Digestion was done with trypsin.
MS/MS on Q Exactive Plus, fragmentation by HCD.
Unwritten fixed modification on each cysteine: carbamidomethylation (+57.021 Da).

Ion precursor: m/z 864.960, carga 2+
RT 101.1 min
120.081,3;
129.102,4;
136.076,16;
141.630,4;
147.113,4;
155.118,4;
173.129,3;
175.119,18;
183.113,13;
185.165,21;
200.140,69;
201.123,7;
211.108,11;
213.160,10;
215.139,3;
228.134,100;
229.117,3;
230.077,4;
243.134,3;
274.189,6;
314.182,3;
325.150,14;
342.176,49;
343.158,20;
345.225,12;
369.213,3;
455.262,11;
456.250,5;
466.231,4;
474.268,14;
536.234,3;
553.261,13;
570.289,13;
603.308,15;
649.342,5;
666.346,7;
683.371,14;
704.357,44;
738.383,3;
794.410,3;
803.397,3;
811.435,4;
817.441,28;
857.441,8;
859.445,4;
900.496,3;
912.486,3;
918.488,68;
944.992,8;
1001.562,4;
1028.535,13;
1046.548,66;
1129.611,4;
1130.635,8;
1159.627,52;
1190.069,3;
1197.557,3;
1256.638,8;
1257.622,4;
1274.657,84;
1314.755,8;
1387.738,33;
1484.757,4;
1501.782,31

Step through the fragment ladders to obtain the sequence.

The precursor ion at m/z 864.960 carries charge 2+, so its neutral mass is 1727.905 Da.

y series from the C-terminal end, starting value H2O + H+ (19.018):
y1 175.119: +156.101 = R
y2 274.189: +99.070 = V
y3 345.225: +71.036 = A
y4 474.268: +129.043 = E
y5 603.308: +129.040 = E
y6 704.357: +101.049 = T
y7 817.441: +113.084 = L/I
y8 918.488: +101.047 = T
y9 1046.548: +128.060 = Q
y10 1159.627: +113.079 = L/I
y11 1274.657: +115.030 = D
y12 1387.738: +113.081 = L/I
y13 1501.782: +114.044 = N
Delta (MH+ - last y): 227.13 = possibly A + R, or L/I + N, or Q + V (order not shown)

b-ion ladder, read starting at the N-terminus, from a single proton (1.007):
b2 228.134: +227.127 = possibly A + R, or L/I + N, or Q + V (order not shown)
b3 342.176: +114.042 = N
b4 455.262: +113.086 = L/I
b5 570.289: +115.027 = D
b6 683.371: +113.082 = L/I
b7 811.435: +128.064 = Q
b8 912.486: +101.051 = T

Sequence with mass gaps: (227.127 Da)NLDLQTLTEEAVR. Read L as L or I.

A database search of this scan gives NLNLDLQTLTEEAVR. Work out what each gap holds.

227.127 Da is NL, whose residues add up to 227.127.
The peptide's calculated mass is 1727.905 Da.

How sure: very high
Peak identities: 175.119: y1 | 200.140: a2 | 201.123: internal LD-CO | 211.108: b2-NH3 | 215.139: internal TL | 228.134: b2 | 229.117: internal LD | 274.189: y2 | 314.182: a3 | 325.150: b3-NH3 | 342.176: b3 | 343.158: internal NLD | 345.225: y3 | 455.262: b4 | 456.250: y4-H2O | 474.268: y4 | 553.261: b5-NH3 | 570.289: b5 | 603.308: y5 | 666.346: b6-NH3 | 683.371: b6 | 704.357: y6 | 794.410: b7-NH3 | 811.435: b7 | 817.441: y7 | 912.486: b8 | 918.488: y8 | 1028.535: y9-H2O | 1046.548: y9 | 1159.627: y10 | 1256.638: y11-H2O | 1257.622: y11-NH3 | 1274.657: y11 | 1387.738: y12 | 1484.757: y13-NH3 | 1501.782: y13